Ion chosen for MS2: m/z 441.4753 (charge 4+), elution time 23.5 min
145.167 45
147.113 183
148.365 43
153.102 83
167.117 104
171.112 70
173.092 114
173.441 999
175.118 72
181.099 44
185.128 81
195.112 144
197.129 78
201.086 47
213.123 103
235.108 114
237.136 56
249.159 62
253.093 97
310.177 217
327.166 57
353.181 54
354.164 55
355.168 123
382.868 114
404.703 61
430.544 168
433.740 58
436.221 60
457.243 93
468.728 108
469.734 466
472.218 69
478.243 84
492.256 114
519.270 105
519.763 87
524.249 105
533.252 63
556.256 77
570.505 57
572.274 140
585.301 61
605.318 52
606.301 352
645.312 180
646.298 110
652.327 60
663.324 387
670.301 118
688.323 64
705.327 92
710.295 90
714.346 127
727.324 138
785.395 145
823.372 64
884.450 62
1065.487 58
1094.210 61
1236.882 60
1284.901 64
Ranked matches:
  [Acetyl]-KAELAERDVHDFYK - 90%
PTMs: acetylation on the N-terminus | Calculated monoisotopic mass: 1761.8686 Da | Precursor error: +2.0 ppm | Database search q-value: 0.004 | Source protein: Ribonuclease R (rnr, Q185A2) | Location: 604-617 | Taxon: Clostridioides difficile | Residues the ladder does not order: A2-D8
Ion assignments: y1 = 147.113 | y2 = 310.177 | y3 = 457.243 | y4 = 572.274 | y5++ = 355.168 | y6++ = 404.703 | b1 = 171.112 | b8++ = 478.243 | b11+++ = 436.221 | y11-NH3++ = 688.323 | b3-H2O = 353.181 | b3-NH3 = 354.164 | b8-NH3++ = 469.734 | b9-NH3++ = 519.270 | b11-NH3++ = 645.312

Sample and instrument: The sample was sourced from Clostridioides difficile 630. Protein cleavage by trypsin. Mass spectrometer Orbitrap Fusion, fragmentation HCD.